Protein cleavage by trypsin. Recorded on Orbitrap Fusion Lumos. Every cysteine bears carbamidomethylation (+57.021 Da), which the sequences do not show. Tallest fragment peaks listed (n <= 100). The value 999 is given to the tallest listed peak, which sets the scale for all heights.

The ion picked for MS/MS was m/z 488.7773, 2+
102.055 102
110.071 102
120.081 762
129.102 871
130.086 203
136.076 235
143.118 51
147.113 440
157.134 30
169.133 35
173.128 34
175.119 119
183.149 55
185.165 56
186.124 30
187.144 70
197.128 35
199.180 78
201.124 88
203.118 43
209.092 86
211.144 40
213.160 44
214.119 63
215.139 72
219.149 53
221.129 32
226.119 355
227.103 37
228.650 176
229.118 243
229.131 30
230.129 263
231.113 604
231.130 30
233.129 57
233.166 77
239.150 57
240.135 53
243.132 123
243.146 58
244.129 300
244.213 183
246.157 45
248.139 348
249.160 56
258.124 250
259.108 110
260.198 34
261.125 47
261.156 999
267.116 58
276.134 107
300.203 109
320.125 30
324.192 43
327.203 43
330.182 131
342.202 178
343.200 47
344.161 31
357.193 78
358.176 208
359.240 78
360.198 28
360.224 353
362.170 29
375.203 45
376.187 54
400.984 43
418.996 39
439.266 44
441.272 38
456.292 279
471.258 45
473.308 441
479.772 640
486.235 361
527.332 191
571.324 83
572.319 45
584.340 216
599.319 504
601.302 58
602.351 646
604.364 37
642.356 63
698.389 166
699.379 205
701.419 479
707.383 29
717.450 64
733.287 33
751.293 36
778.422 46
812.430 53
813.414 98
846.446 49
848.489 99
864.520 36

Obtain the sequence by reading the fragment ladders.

The uncharged mass of the precursor at m/z 488.7773 (2+) is 975.540 Da.

Start at 19.018 (water plus a proton) and follow the y series from the C-terminus:
y1 147.113: +128.095 = K
y2 261.156: +114.043 = N
y3 360.224: +99.068 = V
y4 473.308: +113.084 = L/I
y5 602.351: +129.043 = E
y6 701.419: +99.068 = V
y7 848.489: +147.070 = F
MH+ - last y ion: 128.06 = Q

The b series goes from the N-terminus, and its starting value is a proton (1.007):
b2 276.134: +275.127 = maybe F + Q, or K + M(+15.99); order not shown
b3 375.203: +99.069 = V

Peptide matched to the spectrum: QFVELVNK, computed mass 975.539 Da. Note that the steps do not separate L from I.

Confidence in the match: secure
Peak labels: imm. E = 102.055; imm. F = 120.081; y1-H2O+ = 129.102; y1-NH3+ = 130.086; y1+ = 147.113; internal LV-CO = 185.165; internal VN-CO = 186.124; internal VE-CO = 201.124; internal LV = 213.160; internal VN = 214.119; internal EL-CO = 215.139; internal VE = 229.118; internal EL = 243.132; y2-H2O+ = 243.146; y2-NH3+ = 244.129; a2+ = 248.139; b2-H2O+ = 258.124; b2-NH3+ = 259.108; y2+ = 261.156; b2+ = 276.134; internal VEL-H2O = 324.192; internal LVN = 327.203; internal VEL = 342.202; y3-NH3+ = 343.200; b3-H2O+ = 357.193; b3-NH3+ = 358.176; y3+ = 360.224; b3+ = 375.203; internal FVE = 376.187; internal VELV = 441.272; y4+ = 473.308; p-H2O++ = 479.772; b4-H2O+ = 486.235; y5-H2O+ = 584.340; b5-H2O+ = 599.319; y5+ = 602.351; b6-H2O+ = 698.389; y6+ = 701.419; b7-H2O+ = 812.430; b7-NH3+ = 813.414; y7+ = 848.489
Another precursor seems to contribute: QKPYTFGDAPLAR (3+, m/z 488.59): y1+ = 175.119; y2+ = 246.157; y3+ = 359.240; y4+ = 456.292; y5+ = 527.332; y6+ = 642.356; y7+ = 699.379; y8+ = 846.446